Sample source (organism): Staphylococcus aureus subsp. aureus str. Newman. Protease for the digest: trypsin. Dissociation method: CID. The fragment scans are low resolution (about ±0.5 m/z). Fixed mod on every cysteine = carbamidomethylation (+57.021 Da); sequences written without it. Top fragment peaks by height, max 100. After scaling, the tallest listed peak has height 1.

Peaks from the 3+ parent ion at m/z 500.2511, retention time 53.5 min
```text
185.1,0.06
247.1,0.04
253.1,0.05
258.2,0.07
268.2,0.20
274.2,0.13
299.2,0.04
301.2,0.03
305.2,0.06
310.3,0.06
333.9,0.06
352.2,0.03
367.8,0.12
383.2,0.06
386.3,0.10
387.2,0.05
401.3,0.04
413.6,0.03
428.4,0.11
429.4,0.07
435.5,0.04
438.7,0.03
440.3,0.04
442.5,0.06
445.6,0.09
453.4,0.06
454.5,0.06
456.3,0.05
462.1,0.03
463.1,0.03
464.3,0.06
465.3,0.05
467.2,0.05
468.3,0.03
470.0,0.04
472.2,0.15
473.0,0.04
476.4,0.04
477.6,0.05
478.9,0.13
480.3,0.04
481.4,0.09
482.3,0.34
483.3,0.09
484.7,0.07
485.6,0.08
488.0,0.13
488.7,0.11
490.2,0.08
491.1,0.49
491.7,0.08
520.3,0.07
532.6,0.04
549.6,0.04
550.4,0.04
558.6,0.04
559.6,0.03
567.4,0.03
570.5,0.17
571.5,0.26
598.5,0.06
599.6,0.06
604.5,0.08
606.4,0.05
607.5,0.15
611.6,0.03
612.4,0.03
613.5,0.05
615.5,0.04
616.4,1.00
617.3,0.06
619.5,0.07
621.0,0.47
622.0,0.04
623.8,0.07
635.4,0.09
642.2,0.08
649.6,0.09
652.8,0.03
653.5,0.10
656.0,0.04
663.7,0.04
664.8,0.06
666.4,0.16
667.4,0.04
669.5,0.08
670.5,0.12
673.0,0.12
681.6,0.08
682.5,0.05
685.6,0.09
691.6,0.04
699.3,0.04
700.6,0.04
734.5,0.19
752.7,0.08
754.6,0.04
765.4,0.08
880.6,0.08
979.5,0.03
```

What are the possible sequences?
1) HDINEGVDVHDLK(+8.01), probability 99%

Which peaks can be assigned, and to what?
- b_11++, 616.4
- y_2, 268.2
- y_6, 734.5
- b_6, 666.4
- b_11-H2O++, 607.5
- y_6++, 367.8
- b_12++, 673.0
- y_8++, 445.6
- b_9-H2O++, 481.4
- y_12++, 681.6
- b_7, 765.4
- y_5, 619.5
- y_4, 520.3
- b_2, 253.1
- b_4, 480.3
- b_6 iso1, 667.4
- b_9, 979.5

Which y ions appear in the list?
y2, y4, y5, y6, y8 and y12.